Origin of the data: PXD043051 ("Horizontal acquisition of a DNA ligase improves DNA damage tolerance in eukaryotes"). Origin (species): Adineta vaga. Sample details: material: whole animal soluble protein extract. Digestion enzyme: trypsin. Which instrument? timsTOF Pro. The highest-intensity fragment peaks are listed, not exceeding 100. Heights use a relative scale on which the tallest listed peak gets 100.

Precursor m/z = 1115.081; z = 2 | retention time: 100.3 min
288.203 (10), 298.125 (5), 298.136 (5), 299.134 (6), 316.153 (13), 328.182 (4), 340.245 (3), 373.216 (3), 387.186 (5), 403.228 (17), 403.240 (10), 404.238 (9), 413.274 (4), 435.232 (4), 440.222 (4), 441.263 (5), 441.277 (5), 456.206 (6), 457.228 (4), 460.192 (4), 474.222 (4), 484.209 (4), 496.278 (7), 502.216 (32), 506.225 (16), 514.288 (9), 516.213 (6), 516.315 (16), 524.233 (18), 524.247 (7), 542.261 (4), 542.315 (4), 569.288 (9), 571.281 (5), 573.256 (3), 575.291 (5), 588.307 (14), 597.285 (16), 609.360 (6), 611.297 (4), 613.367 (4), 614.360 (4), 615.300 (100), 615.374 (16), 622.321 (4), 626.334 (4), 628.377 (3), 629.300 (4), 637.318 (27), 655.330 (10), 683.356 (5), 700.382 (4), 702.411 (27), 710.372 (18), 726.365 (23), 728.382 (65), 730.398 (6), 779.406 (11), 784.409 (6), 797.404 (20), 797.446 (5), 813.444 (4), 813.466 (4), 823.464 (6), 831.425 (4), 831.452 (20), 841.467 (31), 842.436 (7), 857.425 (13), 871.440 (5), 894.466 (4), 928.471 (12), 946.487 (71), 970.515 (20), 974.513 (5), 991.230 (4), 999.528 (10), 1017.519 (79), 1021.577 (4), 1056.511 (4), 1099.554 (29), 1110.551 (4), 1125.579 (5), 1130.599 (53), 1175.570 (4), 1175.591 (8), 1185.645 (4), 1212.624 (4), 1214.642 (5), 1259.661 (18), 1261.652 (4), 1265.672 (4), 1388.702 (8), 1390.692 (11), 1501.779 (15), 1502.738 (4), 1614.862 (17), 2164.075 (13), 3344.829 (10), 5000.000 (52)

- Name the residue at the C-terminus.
  Arginine, written R.

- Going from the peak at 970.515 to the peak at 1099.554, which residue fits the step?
  A gap of 129.039 fits glutamate (E), residue mass 129.043.

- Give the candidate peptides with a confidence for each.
  DVTADLILEELADESVIDLR
Confidence in the match: 99%
Runners-up: none in contention

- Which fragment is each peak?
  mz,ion
288.203,y2
298.136,b3-H2O
316.153,b3
387.186,b4
403.228,y3
474.222,a5
484.209,b5-H2O
502.216,b5
516.315,y4
597.285,b6-H2O
615.300,b6
615.374,y5
702.411,y6
710.372,b7-H2O
728.382,b7
813.444,y7-H2O
823.464,b8-H2O
831.452,y7
841.467,b8
928.471,y8-H2O
946.487,y8
970.515,b9
999.528,y9-H2O
1017.519,y9
1099.554,b10
1130.599,y10
1212.624,b11
1259.661,y11
1265.672,b12-H2O
1388.702,y12
1501.779,y13
1614.862,y14

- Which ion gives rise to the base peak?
  The m/z 615.300 peak is b6, meaning the first 6 residues (DVTADL), charge 1+.